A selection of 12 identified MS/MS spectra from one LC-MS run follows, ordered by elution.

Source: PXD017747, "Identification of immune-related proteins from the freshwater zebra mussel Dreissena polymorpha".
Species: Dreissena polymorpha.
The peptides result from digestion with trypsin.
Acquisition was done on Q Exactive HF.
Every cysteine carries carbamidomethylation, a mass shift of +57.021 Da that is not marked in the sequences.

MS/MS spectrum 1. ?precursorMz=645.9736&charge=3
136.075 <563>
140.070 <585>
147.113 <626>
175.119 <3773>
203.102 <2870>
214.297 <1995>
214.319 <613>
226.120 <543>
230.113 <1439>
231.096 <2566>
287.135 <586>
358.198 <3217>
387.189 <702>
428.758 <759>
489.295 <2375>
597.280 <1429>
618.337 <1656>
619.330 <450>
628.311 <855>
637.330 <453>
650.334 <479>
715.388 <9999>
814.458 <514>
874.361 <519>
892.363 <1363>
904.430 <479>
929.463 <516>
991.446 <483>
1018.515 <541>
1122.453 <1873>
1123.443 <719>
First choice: TETNKSDSGSDVPEWKR (fairly confident, 90%)
Elemental formula: C80H126N24O32 | Neutral mass: 1934.899 Da
Fragment assignments: y1 175.119, a2 203.102, b2 231.096, y5^2+ 358.198, y3 489.295, y4 618.337, y5 715.388, y6 814.458, b11 1122.453

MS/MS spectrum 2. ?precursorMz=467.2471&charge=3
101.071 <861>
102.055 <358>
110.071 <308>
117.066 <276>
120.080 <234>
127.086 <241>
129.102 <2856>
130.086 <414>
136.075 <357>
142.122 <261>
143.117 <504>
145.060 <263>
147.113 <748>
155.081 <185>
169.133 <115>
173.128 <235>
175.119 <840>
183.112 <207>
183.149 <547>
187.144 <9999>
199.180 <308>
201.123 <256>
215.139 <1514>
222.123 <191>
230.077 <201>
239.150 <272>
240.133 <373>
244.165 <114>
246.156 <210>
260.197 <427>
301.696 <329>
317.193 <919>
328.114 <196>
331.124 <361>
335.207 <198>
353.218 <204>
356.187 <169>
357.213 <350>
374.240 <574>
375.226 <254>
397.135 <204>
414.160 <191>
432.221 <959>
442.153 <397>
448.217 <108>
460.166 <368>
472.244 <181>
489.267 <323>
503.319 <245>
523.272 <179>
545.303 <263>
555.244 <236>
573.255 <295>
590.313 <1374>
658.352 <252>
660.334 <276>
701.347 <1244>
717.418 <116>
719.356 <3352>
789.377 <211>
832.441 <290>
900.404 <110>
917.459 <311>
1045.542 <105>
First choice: SGPIKQEDLDAAR (fairly confident, 90%)
Elemental formula: C58H98N18O22 | Neutral mass: 1398.719 Da
Fragment assignments: immonium Q 101.071, immonium E 102.055, a2 117.066, b2 145.060, y1 175.119, y2 246.156, y3 317.193, y4 432.221, y9^2+ 523.272, y5 545.303, y6 660.334, y7 789.377, y8-17 900.404, y9 1045.542

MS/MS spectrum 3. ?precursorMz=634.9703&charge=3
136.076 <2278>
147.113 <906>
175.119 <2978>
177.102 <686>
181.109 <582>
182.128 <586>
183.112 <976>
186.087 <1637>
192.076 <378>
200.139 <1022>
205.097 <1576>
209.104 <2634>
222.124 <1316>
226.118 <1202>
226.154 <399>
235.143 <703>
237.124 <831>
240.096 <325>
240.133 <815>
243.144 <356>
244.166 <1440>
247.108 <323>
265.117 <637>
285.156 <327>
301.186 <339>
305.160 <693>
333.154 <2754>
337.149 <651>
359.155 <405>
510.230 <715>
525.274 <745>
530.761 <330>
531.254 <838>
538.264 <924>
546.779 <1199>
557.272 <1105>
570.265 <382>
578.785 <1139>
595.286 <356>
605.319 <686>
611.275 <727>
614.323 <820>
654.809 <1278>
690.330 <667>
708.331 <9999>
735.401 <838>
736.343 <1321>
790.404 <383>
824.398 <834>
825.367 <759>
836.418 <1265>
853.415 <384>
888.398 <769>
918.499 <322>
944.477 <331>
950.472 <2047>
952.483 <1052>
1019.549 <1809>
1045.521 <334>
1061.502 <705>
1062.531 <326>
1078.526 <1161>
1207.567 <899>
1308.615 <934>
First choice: FGQVYTEQNKPTGYDR (confident, 99%)
Elemental formula: C84H123N23O28 | Neutral mass: 1901.889 Da
Fragment assignments: immonium Y 136.076, y1 175.119, a2 177.102, internal-GQ 186.087, b2 205.097, internal-KP 226.154, internal-YT-28 237.124, internal-NK 243.144, y4-17^2+ 247.108, internal-YT 265.117, internal-GQV 285.156, a3 305.160, b3 333.154, internal-TEQ 359.155, y4 510.230, y9-18^2+ 530.761, y9-17^2+ 531.254, b5 595.286, y5 611.275, y11^2+ 654.809, y6 708.331, y12^2+ 736.343, b7 825.367, y7 836.418, y8 950.472, y9-17 1061.502, y9 1078.526, y10 1207.567, y11 1308.615

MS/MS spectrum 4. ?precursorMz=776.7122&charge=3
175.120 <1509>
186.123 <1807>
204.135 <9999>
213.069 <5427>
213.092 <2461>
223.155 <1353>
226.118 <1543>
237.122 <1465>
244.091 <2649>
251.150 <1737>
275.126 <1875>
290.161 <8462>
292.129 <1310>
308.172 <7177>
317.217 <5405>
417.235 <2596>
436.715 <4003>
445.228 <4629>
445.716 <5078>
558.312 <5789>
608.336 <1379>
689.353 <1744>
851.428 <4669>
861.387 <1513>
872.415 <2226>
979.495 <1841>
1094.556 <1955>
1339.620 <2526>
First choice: GIHHLMNSVNMDKDQYQLGK (confident, 99%)
Elemental formula: C99H158N30O31S2 | Neutral mass: 2327.115 Da
Fragment assignments: y2-18 186.123, y2 204.135, internal-IH-28 223.155, internal-DQ 244.091, internal-IH 251.150, internal-HH 275.126, b3-18 290.161, internal-QY 292.129, b3 308.172, y3 317.217, a4 417.235, b8-18^2+ 436.715, b4 445.228, b8^2+ 445.716, b5 558.312, y5 608.336, b6 689.353, y7 851.428, b8-18 872.415, y9 1094.556, y11 1339.620

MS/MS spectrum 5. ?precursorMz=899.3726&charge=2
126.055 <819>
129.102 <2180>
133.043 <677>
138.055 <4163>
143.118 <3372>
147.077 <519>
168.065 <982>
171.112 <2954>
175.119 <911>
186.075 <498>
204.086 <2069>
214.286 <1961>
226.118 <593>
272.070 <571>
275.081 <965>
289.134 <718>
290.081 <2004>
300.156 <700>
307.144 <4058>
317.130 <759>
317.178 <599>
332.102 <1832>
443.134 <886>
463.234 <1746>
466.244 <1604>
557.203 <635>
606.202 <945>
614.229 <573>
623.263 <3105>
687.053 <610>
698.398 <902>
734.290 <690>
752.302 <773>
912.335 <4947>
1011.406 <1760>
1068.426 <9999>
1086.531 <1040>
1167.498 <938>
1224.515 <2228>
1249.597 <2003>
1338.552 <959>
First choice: GLECNGVGVCECGVCK (confident, 99%)
Elemental formula: C69H116N22O26S4 | Neutral mass: 1796.731 Da
Fragment assignments: y1-18 129.102, immonium C(cam) 133.043, a2 143.118, b2 171.112, internal-EC-18 272.070, internal-CN 275.081, y2-18 289.134, internal-EC 290.081, b3 300.156, y2 307.144, internal-GVC 317.130, internal-CNG 332.102, y4 463.234, b5-17 557.203, b6-17 614.229, y5 623.263, y6-18 734.290, y6 752.302, y7 912.335, y8 1011.406, y9 1068.426, y10 1167.498, y11 1224.515, y12 1338.552

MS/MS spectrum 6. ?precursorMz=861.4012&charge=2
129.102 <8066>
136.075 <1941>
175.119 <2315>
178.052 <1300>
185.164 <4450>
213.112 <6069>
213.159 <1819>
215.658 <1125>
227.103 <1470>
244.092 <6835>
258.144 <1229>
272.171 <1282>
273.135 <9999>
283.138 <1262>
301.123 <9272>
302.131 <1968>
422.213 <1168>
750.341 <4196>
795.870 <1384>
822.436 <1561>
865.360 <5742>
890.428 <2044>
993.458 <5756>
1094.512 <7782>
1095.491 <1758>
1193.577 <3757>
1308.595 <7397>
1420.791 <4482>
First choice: DQGIDVTKDNMAMQR (confident, 99%)
Elemental formula: C68H116N22O26S2 | Neutral mass: 1720.788 Da
Fragment assignments: y1 175.119, b2 244.092, y6 750.341, y7 865.360, y8 993.458, y9 1094.512, y10 1193.577, y11 1308.595

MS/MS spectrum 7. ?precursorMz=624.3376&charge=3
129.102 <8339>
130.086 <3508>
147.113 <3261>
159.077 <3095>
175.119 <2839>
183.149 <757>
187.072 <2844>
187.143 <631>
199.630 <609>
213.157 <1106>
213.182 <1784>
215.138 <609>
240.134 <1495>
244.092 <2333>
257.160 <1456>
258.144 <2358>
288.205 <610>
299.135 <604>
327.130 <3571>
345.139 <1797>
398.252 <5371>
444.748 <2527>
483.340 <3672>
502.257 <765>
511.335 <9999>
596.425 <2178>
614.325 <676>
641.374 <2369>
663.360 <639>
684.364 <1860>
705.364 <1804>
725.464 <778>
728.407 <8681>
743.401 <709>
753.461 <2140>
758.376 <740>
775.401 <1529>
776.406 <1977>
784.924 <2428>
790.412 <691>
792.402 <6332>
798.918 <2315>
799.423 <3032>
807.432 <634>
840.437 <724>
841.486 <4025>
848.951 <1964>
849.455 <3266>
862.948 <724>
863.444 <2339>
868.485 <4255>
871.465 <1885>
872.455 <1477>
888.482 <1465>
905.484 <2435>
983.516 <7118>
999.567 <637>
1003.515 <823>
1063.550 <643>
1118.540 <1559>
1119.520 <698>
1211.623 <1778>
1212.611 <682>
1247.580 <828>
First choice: RIQLLEDDLDRTQQK (confident, 99%)
Elemental formula: C78H135N25O28 | Neutral mass: 1869.991 Da
Fragment assignments: y1-18 129.102, y1-17 130.086, y1 147.113, b3^2+ 199.630, y2-18 257.160, y2-17 258.144, b3 398.252, y7^2+ 444.748, a4 483.340, y8^2+ 502.257, b4 511.335, b11^2+ 684.364, a6 725.464, b6 753.461, y6-17 758.376, y6 775.401, b13-17^2+ 790.412, y13-18^2+ 792.402, b13^2+ 798.918, b13^2+ 13C 799.423, y14-18^2+ 848.951, y14-18^2+ 13C 849.455, b14^2+ 862.948, b7 868.485, y7-17 871.465, y7 888.482, b8 983.516, y8 1003.515, y9 1118.540, b10 1211.623, y10 1247.580
Looks chimeric with: DAGTISGM(+15.99)NVLR (2+, m/z 625.31): y1 175.119, b2 187.072, b3 244.092, b4 345.139, y6 705.364, y8 905.484, y10 1063.550

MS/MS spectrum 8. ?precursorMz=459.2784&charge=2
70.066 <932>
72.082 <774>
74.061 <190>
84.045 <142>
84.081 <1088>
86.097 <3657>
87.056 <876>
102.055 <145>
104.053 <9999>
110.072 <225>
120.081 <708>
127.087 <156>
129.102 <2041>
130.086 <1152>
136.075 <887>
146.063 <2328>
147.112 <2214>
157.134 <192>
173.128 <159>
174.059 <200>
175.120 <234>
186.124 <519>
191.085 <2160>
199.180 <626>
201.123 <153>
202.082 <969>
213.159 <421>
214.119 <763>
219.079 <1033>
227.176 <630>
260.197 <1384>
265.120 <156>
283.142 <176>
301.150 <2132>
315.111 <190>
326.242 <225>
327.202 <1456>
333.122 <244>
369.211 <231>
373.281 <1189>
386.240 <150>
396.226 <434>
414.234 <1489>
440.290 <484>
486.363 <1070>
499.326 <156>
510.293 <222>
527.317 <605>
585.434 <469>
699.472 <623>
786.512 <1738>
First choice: MSNVLLLK (confident, 99%)
Elemental formula: C41H76N10O11S | Neutral mass: 916.542 Da
Fragment assignments: immonium V 72.082, immonium K-17 84.081, immonium L/I 86.097, immonium N 87.056, immonium M 104.053, y1-18 129.102, y1-17 130.086, y1 147.112, internal-NV-28 186.124, a2 191.085, internal-LL-28 199.180, internal-SN 202.082, internal-VL 213.159, internal-NV 214.119, b2 219.079, internal-LL 227.176, y2 260.197, internal-SNV-18 283.142, internal-SNV 301.150, b3-18 315.111, internal-VLL 326.242, internal-NVL 327.202, b3 333.122, y3 373.281, internal-SNVL 414.234, y4 486.363, y5 585.434, y6 699.472, y7 786.512

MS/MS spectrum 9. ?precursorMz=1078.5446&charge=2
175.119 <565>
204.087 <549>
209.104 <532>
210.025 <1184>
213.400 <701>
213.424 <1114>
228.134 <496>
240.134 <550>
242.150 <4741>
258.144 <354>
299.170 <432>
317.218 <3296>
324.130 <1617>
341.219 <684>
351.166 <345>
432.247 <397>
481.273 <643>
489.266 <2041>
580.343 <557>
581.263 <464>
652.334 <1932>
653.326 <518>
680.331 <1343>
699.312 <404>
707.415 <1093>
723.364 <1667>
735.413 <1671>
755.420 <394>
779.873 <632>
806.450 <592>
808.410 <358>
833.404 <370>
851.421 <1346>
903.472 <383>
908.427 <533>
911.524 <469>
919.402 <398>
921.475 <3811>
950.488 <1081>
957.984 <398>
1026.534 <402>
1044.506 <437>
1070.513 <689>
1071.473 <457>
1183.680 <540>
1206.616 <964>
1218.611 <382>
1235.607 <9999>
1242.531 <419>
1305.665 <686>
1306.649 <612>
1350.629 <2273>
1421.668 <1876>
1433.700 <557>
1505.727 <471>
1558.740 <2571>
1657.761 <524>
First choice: IQVGTVHADPGMVQAYGDGLK (confident, 99%)
Elemental formula: C94H150N26O30S | Neutral mass: 2155.075 Da
Fragment assignments: internal-HA 209.104, internal-QV 228.134, internal-VGT-18 240.134, b2 242.150, internal-VGT 258.144, internal-VQA 299.170, y3 317.218, internal-HAD 324.130, b3 341.219, y4 432.247, b5-18 481.273, y5 489.266, b6-18 580.343, y6 652.334, b13^2+ 653.326, a7 707.415, y7 723.364, b7 735.413, y15^2+ 779.873, b8 806.450, y8-18 833.404, y8 851.421, b9-18 903.472, y18^2+ 908.427, b9 921.475, y9 950.488, y19^2+ 957.984, b12 1206.616, y12 1235.607, b13 1305.665, y13 1350.629, y14 1421.668, b14 1433.700, y15 1558.740

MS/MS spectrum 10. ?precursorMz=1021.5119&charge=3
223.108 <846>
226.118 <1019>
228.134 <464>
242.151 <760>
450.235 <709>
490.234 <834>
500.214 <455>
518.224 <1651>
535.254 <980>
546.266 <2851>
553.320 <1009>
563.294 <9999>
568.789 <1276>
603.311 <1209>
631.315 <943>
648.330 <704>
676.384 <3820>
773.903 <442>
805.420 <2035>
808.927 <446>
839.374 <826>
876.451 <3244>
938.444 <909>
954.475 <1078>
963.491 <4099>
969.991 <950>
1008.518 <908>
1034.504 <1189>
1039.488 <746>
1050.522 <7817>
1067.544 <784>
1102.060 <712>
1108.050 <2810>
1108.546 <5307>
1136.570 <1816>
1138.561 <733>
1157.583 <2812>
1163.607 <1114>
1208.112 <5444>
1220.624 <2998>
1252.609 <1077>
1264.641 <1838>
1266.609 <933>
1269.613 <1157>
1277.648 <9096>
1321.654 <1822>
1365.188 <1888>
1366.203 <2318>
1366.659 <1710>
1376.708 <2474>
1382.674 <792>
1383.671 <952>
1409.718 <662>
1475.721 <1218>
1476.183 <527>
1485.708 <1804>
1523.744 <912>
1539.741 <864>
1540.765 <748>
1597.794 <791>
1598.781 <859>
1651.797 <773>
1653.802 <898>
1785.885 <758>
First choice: LGYSNLTVFERENYVGGLSSAEIPQYR (confident, 99%)
Elemental formula: C137H208N36O44 | Neutral mass: 3061.514 Da
Fragment assignments: internal-PQ 226.118, internal-NL 228.134, b5-17 518.224, b5 535.254, y4-17 546.266, y4 563.294, b6-17 631.315, b6 648.330, y5 676.384, y6 805.420, y7 876.451, y8 963.491, y17^2+ 969.991, y18^2+ 1034.504, y9 1050.522, y19^2+ 1108.050, y19^2+ 13C 1108.546, y20^2+ 1157.583, y10 1163.607, y21^2+ 1208.112, y11 1220.624, y22^2+ 1264.641, y12 1277.648, y23^2+ 1321.654, y24^2+ 1365.188, y13 1376.708, b12 1409.718, b13 1523.744, y15 1653.802, b15 1785.885

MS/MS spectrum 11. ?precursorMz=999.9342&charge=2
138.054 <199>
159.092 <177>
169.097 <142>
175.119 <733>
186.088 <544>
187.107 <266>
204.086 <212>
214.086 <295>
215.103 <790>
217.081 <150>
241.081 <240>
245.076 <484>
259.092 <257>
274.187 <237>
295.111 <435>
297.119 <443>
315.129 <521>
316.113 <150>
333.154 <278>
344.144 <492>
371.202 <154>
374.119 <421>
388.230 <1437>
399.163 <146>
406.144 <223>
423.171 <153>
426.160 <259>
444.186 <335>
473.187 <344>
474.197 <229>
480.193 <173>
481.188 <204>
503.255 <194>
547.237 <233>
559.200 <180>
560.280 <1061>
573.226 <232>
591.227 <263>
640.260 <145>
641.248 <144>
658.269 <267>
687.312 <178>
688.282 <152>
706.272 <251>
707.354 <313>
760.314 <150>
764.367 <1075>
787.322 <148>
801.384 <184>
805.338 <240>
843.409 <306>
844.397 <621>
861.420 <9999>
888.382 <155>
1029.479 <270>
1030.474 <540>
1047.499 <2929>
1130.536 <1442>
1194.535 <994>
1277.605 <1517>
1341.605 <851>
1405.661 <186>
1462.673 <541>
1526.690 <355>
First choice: VDEEGQFM(+15.99)WPGFGDNVR (confident, 99%)
Elemental formula: C88H123N23O29S | Neutral mass: 1997.854 Da
Fragment assignments: immonium W 159.092, y1 175.119, internal-GQ 186.088, a2 187.107, b2 215.103, internal-DE-28 217.081, internal-EE-18 241.081, internal-DE 245.076, internal-EE 259.092, y2 274.187, internal-FM(+15.99) 295.111, internal-EGQ-18 297.119, internal-EGQ 315.129, internal-EEG 316.113, internal-GQF 333.154, b3 344.144, y3-17 371.202, internal-DEE 374.119, y3 388.230, internal-QFM(+15.99) 423.171, b4 473.187, internal-PGFGD 474.197, internal-GQFM(+15.99) 480.193, internal-FM(+15.99)W 481.188, y4 503.255, y5 560.280, b6-18 640.260, b6 658.269, y7 764.367, b7-18 787.322, b7 805.338, y8-18 843.409, y8-17 844.397, y8 861.420, y9-17 1030.474, y9 1047.499, y10-64 1130.536, y10 1194.535, y11-64 1277.605, y11 1341.605, y12-64 1405.661, y13 1526.690

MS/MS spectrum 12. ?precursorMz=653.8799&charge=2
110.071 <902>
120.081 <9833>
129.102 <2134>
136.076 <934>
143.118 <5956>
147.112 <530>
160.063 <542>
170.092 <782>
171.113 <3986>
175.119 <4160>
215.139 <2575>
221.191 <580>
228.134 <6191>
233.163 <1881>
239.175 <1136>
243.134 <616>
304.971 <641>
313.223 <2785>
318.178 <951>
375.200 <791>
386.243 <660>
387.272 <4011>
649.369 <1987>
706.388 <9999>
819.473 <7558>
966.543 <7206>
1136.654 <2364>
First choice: GLGLFLGFDLVR (confident, 99%)
Elemental formula: C63H99N15O15 | Neutral mass: 1305.745 Da
Fragment assignments: immonium F 120.081, a2 143.118, b2 171.113, y1 175.119, b3 228.134, y3 387.272, y5 649.369, y6 706.388, y7 819.473, y8 966.543, y10 1136.654